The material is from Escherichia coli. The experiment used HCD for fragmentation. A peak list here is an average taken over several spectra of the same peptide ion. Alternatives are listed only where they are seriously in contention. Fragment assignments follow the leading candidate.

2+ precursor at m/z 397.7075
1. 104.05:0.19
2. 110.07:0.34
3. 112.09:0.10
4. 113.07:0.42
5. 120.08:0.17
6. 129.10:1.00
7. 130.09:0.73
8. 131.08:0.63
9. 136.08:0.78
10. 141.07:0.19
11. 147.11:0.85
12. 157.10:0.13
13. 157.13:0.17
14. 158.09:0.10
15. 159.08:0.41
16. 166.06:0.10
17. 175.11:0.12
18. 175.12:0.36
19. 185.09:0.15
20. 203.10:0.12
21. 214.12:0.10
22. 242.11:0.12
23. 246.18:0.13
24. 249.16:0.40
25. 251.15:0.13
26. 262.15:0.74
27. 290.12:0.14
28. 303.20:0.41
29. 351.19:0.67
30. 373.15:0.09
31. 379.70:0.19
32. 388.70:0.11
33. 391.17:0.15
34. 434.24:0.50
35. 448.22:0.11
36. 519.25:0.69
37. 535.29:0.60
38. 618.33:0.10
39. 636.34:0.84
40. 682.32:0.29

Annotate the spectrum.
immonium M: 104.05
y1-H2O: 129.10
y1-NH3: 130.09
a2: 131.08
b2-H2O: 141.07
y1: 147.11
int GV: 157.10
b2: 159.08
int TT-CO: 175.11
int TT-H2O: 185.09
int TT: 203.10
b3-H2O: 242.11
y2: 246.18
int TMG: 290.12
y3: 303.20
parent-H2O(2+): 388.70
int TTMG: 391.17
y4: 434.24
y5: 535.29
y6-H2O: 618.33
y6: 636.34

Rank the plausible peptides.
GTTTMGVK
Estimated confidence: high

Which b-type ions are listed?
b2.

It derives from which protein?
Bifunctional protein PutA (putA, P09546), residues 2 to 9.

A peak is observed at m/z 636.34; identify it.
m/z 636.34, ion y6, the last 6 residues (TTMGVK), charge 1+.

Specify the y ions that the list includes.
y1, y2, y3, y4, y5 and y6.